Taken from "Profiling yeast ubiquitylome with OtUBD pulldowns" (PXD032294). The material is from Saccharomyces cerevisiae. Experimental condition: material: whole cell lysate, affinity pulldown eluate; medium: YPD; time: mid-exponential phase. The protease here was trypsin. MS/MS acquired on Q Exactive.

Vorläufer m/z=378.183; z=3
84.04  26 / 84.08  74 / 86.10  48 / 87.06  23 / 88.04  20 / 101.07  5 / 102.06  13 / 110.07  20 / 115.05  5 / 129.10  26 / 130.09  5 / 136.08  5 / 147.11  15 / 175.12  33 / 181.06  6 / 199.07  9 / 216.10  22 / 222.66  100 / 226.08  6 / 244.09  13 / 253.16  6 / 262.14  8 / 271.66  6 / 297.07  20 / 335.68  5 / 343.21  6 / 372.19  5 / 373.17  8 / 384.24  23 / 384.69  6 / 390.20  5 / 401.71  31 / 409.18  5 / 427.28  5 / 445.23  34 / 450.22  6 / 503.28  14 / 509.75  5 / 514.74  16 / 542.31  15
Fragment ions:
  175.12 y1+ +R
  222.66 y3++ +IR
  401.71 y6++ +NED
  445.23 y7++ +S
  509.75 y8++ +E
  244.09 b2+ +NE
  427.28 y3-NH3+
  542.31 y4-NH3+
  335.68 y5-H2O++
  226.08 b2-H2O+
  87.06 a1+
  216.10 a2+
  84.04 immonium E-H2O
  86.10 immonium L/I
  88.04 immonium D
  102.06 immonium E
Best candidate: NESNEDIRR (confidence 99%)
Elemental formula: C43H73N17O19 | Share of listed intensity explained: 57% | Cleavages seen: 5 of 8 | Protein: ADP-ribosylation factor guanine nucleotide-exchange factor SEC7 (SEC7, P11075) | Position in protein: 1802-1810 | Neutral mass: 1131.527 Da | Order not shown by the fragments: N4-D6, I7-R8